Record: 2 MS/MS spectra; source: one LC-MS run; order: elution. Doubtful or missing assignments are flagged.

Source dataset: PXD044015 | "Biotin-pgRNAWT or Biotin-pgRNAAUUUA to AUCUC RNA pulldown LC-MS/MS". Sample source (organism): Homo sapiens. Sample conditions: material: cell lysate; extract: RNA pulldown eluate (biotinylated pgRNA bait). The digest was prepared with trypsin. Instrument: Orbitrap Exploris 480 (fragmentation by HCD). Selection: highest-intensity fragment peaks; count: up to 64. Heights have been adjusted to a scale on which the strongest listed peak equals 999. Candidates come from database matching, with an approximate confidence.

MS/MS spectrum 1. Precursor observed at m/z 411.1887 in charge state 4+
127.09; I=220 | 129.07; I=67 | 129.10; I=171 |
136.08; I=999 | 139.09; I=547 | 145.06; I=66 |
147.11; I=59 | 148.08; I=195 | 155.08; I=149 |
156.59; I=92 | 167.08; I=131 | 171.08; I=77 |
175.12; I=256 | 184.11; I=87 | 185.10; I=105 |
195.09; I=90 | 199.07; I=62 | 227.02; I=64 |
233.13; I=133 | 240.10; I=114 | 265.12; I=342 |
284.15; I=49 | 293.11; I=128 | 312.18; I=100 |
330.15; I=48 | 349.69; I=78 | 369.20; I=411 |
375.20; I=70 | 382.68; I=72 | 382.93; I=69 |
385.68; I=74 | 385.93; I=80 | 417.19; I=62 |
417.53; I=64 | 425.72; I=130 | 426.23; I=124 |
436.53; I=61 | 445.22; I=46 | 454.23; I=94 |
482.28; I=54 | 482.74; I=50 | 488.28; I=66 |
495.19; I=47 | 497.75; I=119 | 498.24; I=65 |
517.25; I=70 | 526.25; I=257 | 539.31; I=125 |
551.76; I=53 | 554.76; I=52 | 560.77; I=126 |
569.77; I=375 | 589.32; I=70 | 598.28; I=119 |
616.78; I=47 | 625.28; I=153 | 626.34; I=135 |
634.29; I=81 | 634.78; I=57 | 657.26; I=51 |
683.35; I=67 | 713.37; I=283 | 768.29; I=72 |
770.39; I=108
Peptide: (+57.02)-GPYESGSGHSSGLGHR
Estimated confidence: outside chance, 35%
Lower-ranked matches: GPYE(+57.02)SGSGHSSGLGHR, outside chance, 30%; GPYESGSGH(+57.02)SSGLGHR, outside chance, 5%
Peaks accounted for, taking the likeliest candidate: [(136.08, "Y immonium"), (145.06, "int SG"), (156.59, "y2^2"), (175.12, "y1"), (184.11, "a2"), (185.10, "y3^2"), (195.09, "int GH"), (265.12, "int YE-CO"), (284.15, "y8^3"), (293.11, "int YE"), (312.18, "y2"), (369.20, "y3"), (382.68, "y15^4"), (382.93, "y15^4 iso1"), (425.72, "y8^2"), (445.22, "y9-H2O^2"), (454.23, "y9^2"), (482.28, "y4"), (497.75, "y10^2"), (517.25, "y11-H2O^2"), (526.25, "y11^2"), (539.31, "y5"), (560.77, "y12-H2O^2"), (569.77, "y12^2"), (625.28, "y13-H2O^2"), (626.34, "y6"), (634.29, "y13^2"), (713.37, "y7")]

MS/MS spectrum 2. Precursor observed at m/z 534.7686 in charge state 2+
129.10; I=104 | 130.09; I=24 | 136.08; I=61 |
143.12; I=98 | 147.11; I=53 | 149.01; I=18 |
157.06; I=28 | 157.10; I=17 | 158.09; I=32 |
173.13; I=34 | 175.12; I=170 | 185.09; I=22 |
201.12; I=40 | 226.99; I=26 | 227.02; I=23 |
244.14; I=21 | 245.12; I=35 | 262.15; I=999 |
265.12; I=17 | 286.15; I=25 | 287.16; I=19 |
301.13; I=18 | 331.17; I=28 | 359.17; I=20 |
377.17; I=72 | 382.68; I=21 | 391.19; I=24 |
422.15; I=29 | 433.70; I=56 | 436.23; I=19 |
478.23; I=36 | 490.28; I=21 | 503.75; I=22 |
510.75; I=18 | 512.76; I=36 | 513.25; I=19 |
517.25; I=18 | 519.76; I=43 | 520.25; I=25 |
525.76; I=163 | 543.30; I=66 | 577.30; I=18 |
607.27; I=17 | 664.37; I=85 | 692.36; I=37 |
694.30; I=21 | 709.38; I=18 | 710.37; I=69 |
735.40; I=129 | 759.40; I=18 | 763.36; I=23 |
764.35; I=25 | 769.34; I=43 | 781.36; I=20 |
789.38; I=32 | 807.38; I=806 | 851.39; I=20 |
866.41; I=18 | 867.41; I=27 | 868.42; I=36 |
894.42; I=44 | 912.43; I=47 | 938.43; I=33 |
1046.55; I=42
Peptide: no peptide assigned